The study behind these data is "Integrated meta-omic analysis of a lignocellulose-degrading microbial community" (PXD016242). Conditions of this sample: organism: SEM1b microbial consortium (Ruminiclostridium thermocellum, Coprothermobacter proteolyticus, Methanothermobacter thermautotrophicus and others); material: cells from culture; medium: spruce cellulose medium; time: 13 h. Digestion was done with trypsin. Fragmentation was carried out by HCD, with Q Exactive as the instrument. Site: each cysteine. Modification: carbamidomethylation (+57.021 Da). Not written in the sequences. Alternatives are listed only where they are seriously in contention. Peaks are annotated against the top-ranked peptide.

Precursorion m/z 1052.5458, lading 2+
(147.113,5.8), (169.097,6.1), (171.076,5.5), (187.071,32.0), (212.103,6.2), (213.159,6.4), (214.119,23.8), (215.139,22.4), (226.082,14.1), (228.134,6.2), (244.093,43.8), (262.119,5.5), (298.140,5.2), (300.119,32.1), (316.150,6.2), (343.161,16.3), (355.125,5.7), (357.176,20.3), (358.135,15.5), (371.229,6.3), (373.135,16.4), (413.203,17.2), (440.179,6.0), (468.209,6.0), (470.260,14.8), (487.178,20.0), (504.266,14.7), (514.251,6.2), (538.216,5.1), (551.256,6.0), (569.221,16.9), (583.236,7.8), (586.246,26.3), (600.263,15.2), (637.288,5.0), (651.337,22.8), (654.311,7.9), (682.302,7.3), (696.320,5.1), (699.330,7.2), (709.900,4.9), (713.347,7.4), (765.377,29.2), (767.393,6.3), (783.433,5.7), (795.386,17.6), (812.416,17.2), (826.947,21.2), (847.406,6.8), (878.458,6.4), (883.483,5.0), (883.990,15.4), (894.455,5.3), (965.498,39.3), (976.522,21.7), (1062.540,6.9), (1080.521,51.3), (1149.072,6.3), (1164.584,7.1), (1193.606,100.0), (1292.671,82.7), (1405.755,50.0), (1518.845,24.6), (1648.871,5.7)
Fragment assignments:
m/z 147.113: y1
m/z 504.266: y4
m/z 651.337: y5
m/z 765.377: y6
m/z 878.458: y7
m/z 965.498: y8
m/z 1080.521: y9
m/z 1193.606: y10
m/z 1292.671: y11
m/z 1405.755: y12
m/z 1518.845: y13
m/z 214.119: b2
m/z 343.161: b3
m/z 586.246: b5
m/z 699.330: b6
m/z 812.416: b7
m/z 371.229: y3-H2O
m/z 440.179: b4-NH3
m/z 569.221: b5-NH3
m/z 682.302: b6-NH3
m/z 795.386: b7-NH3
m/z 894.455: b8-NH3
m/z 213.159: int. LV
m/z 226.082: int. NE-H2O
m/z 228.134: int. LN
m/z 244.093: int. NE
m/z 262.119: int. NF
m/z 298.140: int. LDS-H2O
m/z 316.150: int. LDS
m/z 355.125: int. ENE-H2O
m/z 357.176: int. NEL
m/z 358.135: int. NEN
m/z 373.135: int. ENE
m/z 470.260: int. NELL
m/z 487.178: int. NENE
Interpretation: VNENELLVLDSLNFDEIK (prob. 0.99)
Chemical formula: C93H150N22O33; Mass error: +1.7 ppm; Explained intensity: 71%; Source protein: Large ribosomal subunit protein uL4 (rplD, A3DJH3); Position in protein: 118-135; Stretches of unproven order: V1-N2, N4-E5, D15-I17